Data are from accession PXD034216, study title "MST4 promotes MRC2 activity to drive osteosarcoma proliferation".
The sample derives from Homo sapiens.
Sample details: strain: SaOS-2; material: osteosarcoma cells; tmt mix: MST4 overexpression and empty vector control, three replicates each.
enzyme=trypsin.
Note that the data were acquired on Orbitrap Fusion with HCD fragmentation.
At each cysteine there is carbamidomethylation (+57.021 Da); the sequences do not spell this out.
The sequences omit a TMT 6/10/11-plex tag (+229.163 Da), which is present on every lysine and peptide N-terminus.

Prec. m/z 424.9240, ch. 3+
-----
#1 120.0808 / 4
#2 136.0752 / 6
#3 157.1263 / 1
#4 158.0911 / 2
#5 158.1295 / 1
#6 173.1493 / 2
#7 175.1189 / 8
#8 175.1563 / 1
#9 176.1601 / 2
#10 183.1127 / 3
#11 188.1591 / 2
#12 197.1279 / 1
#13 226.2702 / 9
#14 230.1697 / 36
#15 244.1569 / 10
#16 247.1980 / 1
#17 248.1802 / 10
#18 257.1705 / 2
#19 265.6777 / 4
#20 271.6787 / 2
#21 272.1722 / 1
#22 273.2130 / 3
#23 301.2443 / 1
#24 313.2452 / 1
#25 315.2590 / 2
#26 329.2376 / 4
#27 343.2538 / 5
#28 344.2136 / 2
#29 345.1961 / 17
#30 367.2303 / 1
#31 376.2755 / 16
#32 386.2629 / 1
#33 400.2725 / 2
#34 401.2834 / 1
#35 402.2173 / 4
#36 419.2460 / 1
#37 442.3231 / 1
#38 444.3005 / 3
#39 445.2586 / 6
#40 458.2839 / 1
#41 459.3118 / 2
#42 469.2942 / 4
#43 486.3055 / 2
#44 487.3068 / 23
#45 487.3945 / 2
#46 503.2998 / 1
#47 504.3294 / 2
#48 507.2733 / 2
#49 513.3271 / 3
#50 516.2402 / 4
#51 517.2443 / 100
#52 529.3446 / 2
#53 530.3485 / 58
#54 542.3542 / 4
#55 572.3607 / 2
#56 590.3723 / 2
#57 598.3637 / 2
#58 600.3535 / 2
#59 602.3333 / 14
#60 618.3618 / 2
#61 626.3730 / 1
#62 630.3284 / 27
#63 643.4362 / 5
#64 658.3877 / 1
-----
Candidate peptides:
  DGDLIAT(-h2o)K: 0.90
Precursor mass error: +0.8 ppm
Protein match: Calumenin (CALU, O43852)
Position in protein: 166-173
Species: Homo sapiens
Residues the ladder does not order: none
Peak annotations:
-----
#1 120.0808 / 4 ?
#2 136.0752 / 6 ?
#3 157.1263 / 1 ?
#4 158.0911 / 2 ?
#5 158.1295 / 1 ?
#6 173.1493 / 2 ?
#7 175.1189 / 8 ?
#8 175.1563 / 1 ?
#9 176.1601 / 2 ?
#10 183.1127 / 3 ?
#11 188.1591 / 2 ?
#12 197.1279 / 1 ?
#13 226.2702 / 9 ?
#14 230.1697 / 36 whole tag
#15 244.1569 / 10 ?
#16 247.1980 / 1 ?
#17 248.1802 / 10 ?
#18 257.1705 / 2 ?
#19 265.6777 / 4 y3++
#20 271.6787 / 2 ?
#21 272.1722 / 1 ?
#22 273.2130 / 3 ?
#23 301.2443 / 1 ?
#24 313.2452 / 1 ?
#25 315.2590 / 2 ?
#26 329.2376 / 4 ?
#27 343.2538 / 5 ?
#28 344.2136 / 2 ?
#29 345.1961 / 17 b1
#30 367.2303 / 1 ?
#31 376.2755 / 16 y1
#32 386.2629 / 1 ?
#33 400.2725 / 2 ?
#34 401.2834 / 1 ?
#35 402.2173 / 4 b2
#36 419.2460 / 1 parent-NH3+++
#37 442.3231 / 1 ?
#38 444.3005 / 3 ?
#39 445.2586 / 6 ?
#40 458.2839 / 1 ?
#41 459.3118 / 2 y2
#42 469.2942 / 4 ?
#43 486.3055 / 2 ?
#44 487.3068 / 23 ?
#45 487.3945 / 2 ?
#46 503.2998 / 1 ?
#47 504.3294 / 2 ?
#48 507.2733 / 2 ?
#49 513.3271 / 3 y3-NH3
#50 516.2402 / 4 ?
#51 517.2443 / 100 b3
#52 529.3446 / 2 ?
#53 530.3485 / 58 y3
#54 542.3542 / 4 ?
#55 572.3607 / 2 ?
#56 590.3723 / 2 ?
#57 598.3637 / 2 ?
#58 600.3535 / 2 ?
#59 602.3333 / 14 a4
#60 618.3618 / 2 ?
#61 626.3730 / 1 ?
#62 630.3284 / 27 b4
#63 643.4362 / 5 y4
#64 658.3877 / 1 ?
-----